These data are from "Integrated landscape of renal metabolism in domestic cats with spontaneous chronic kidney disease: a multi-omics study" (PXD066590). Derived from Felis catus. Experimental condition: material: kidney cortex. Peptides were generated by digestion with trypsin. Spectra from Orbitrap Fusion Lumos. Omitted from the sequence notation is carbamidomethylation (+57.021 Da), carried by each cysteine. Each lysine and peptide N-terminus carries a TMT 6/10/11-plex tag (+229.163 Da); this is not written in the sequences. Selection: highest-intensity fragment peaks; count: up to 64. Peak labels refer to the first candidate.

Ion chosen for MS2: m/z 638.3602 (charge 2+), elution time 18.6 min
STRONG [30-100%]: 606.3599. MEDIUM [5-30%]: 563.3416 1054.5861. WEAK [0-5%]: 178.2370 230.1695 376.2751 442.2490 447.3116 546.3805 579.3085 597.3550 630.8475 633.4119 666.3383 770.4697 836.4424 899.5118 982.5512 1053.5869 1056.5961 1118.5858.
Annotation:
376.2751  y1 +K
447.3116  y2 +A
546.3805  y3 +V
633.4119  y4 +S
770.4697  y5 +H
899.5118  y6 +E
442.2490  b2-CH4SO
579.3085  b3-CH4SO
666.3383  b4-CH4SO
836.4424  b6-CH4SO
606.3599  precursor-CH4SO++
230.1695  cleaved tag
Proposed sequence: M[Oxidation]EHSVAK, probability 0.90
Formula: C49[13C]8H96N12[15N]2O16S
Theoretical neutral mass: 1274.7059 Da
Precursor mass error: -0.0 ppm
Bonds covered: 6 of 6
Neutral mass: 1274.706 Da